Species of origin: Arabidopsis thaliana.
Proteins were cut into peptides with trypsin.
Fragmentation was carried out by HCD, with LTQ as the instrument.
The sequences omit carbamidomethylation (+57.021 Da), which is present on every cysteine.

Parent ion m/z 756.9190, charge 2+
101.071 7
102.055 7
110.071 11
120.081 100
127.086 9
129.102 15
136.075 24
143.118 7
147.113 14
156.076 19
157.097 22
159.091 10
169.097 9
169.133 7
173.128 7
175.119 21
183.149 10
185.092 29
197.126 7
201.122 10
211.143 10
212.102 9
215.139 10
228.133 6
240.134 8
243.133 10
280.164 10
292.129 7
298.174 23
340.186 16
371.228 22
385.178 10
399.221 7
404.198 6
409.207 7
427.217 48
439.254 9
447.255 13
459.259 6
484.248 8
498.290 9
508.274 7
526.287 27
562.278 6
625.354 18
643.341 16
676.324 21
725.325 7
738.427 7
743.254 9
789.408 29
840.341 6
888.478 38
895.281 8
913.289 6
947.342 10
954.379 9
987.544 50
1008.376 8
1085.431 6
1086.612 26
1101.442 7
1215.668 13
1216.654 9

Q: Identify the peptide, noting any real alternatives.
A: SPLEVVVLNDSGGVK (secure, 99%)

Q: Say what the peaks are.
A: y10 at 987.544 | b4 at 427.217 | y9 at 888.478 | y8 at 789.408 | b2 at 185.092 | b5 at 526.287 | y11 at 1086.612 | b3 at 298.174 | a2 at 157.097 | y7 at 676.324 | b6 at 625.354 | int. PLE at 340.186 | y1-H2O at 129.102 | y1 at 147.113 | y5 at 447.255 | int. PL-CO at 183.149 | int. PL at 211.143 | b3-H2O at 280.164 | int. LE-CO at 215.139 | int. LE at 243.133 | int. PLEV at 439.254 | a5 at 498.290 | a4 at 399.221 | imm. E at 102.055 | b4-H2O at 409.207 | b5-H2O at 508.274 | int. LN at 228.133 | y6 at 562.278

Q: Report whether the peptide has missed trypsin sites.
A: Zero missed sites.

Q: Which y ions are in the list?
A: y1, y5, y6, y7, y8, y9, y10 and y11.

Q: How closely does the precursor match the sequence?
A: Calculated m/z 756.9170 implies an error of +2.6 ppm.

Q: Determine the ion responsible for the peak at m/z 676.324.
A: The signal at m/z 676.324 is annotated y7: the last 7 residues (NDSGGVK), charge 1+.